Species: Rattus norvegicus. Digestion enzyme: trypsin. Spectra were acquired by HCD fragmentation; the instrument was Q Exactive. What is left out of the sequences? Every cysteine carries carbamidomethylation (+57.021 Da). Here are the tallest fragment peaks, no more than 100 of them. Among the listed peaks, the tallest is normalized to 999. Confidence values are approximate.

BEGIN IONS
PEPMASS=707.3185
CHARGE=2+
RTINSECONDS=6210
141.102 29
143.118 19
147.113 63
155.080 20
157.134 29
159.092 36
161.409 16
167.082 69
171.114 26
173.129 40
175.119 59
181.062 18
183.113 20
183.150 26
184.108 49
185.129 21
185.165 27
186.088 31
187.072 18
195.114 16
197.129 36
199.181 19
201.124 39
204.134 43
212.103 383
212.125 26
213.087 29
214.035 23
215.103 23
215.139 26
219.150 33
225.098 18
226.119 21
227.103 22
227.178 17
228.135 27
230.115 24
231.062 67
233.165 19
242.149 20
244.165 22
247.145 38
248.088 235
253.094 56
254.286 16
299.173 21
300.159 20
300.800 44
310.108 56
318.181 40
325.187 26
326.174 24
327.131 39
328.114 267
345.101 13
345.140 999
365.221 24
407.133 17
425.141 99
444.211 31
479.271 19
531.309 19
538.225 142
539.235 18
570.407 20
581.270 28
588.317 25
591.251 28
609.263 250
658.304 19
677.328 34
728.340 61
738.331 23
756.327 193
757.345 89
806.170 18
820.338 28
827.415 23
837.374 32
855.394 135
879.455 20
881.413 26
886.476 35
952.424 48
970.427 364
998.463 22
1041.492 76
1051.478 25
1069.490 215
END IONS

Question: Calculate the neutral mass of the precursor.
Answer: 1412.622 Da [(m/z − 1.00728) × 2].

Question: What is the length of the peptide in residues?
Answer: The peptide has 13 residues.

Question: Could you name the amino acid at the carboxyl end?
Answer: Aspartate (D)

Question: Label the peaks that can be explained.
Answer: 345.140 [y(3)]; 212.103 [int PN]; 970.427 [b(9)]; 328.114 [y(3)-NH3]; 609.263 [b(6)]; 248.088 [y(2)]; 1069.490 [b(10)]; 756.327 [b(7)]; 538.225 [b(5)]; 855.394 [b(8)]; 425.141 [b(4)]; 231.062 [y(2)-NH3]; 728.340 [a(7)]; 253.094 [b(2)]; 184.108 [int PN-CO]; 952.424 [b(9)-H2O]; 318.181 [int AFV]; 327.131 [y(3)-H2O]; 247.145 [int FV]; 197.129 [int VP]; 219.150 [int FV-CO]; 444.211 [y(4)]; 157.134 [int LA-CO]; 581.270 [a(6)]; 591.251 [b(6)-H2O]; 1051.478 [b(10)-H2O]; 215.103 [int VD]; 185.129 [int LA]; 658.304 [y(6)]; 225.098 [a(2)]; 407.133 [b(4)-H2O]

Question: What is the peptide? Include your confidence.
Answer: DHGDLAFVDVPND
Estimated confidence: 99%
Also possible: none

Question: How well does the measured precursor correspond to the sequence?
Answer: theoretical_mz=707.3177; error=+1.1 ppm.

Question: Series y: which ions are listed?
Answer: y2, y3, y4 and y6.

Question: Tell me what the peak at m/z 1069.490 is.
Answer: m/z 1069.490 is due to b(10), that is, the first 10 residues (DHGDLAFVDV), charge 1+.